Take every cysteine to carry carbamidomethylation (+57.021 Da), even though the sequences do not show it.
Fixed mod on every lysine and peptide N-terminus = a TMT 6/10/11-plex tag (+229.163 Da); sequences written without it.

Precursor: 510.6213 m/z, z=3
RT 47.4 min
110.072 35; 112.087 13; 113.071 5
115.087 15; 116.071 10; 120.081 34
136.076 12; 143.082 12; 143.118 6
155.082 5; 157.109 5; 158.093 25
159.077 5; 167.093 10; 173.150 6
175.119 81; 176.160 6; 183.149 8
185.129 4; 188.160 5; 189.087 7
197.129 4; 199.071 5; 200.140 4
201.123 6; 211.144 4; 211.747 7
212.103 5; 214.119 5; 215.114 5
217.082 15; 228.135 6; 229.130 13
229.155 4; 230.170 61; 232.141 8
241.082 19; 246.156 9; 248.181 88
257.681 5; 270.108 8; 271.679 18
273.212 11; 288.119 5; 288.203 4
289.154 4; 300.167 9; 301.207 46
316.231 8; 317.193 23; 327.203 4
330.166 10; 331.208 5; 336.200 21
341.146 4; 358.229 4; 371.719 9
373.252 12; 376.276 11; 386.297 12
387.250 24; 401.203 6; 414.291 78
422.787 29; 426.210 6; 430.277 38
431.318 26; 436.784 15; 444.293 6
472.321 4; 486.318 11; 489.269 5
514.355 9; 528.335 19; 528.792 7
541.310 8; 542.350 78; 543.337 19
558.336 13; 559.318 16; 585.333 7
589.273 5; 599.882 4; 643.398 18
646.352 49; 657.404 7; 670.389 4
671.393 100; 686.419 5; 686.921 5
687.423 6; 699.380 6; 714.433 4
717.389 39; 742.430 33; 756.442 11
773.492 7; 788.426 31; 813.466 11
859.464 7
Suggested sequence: ALQEAAASELAAR
Estimated confidence: confident, 99%
Modifications: only the fixed ones; Elemental formula: C62[13C]4H113N18[15N]O22; Intensity explained: 59%; Bonds covered: 12 of 12; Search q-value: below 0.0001; Order not fixed by the main ion series: none
Fragment ions:
  112.087 Imm-R-NH3
  115.087 int AA-CO
  143.082 int AA
  157.109 y(1)-H2O
  158.093 y(1)-NH3
  159.077 int AS
  175.119 y(1)
  185.129 int LA
  189.087 int SE-CO
  199.071 int SE-H2O
  214.119 int AAA
  217.082 int SE
  229.130 y(2)-NH3
  230.170 cleaved tag
  246.156 y(2)
  270.108 int ASE-H2O
  273.212 a(1)
  288.119 int ASE
  300.167 y(3)-NH3
  301.207 b(1)
  317.193 y(3)
  330.166 int SEL
  386.297 a(2)
  401.203 int ASEL
  414.291 b(2)
  430.277 y(4)
  514.355 a(3)
  541.310 y(5)-H2O
  542.350 b(3)
  559.318 y(5)
  643.398 a(4)
  646.352 y(6)
  671.393 b(4)
  699.380 y(7)-H2O
  714.433 a(5)
  717.389 y(7)
  742.430 b(5)
  788.426 y(8)
  813.466 b(6)
  859.464 y(9)

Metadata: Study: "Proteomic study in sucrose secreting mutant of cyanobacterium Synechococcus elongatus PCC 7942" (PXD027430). Organism of origin: Synechococcus elongatus PCC 7942 = FACHB-805. Protein pellets digested with trypsin in ammonium bicarbonate/trifluoroethanol after TCEP/iodoacetamide; C18 StageTip cleanup; TMT labelling, pooled, SepPak cleanup; nanoLC C18 125 min gradient; Q Exactive HF-X, top-10 HCD. Conditions of this sample: strain: PCC 7942. Enzyme used for proteolysis: trypsin.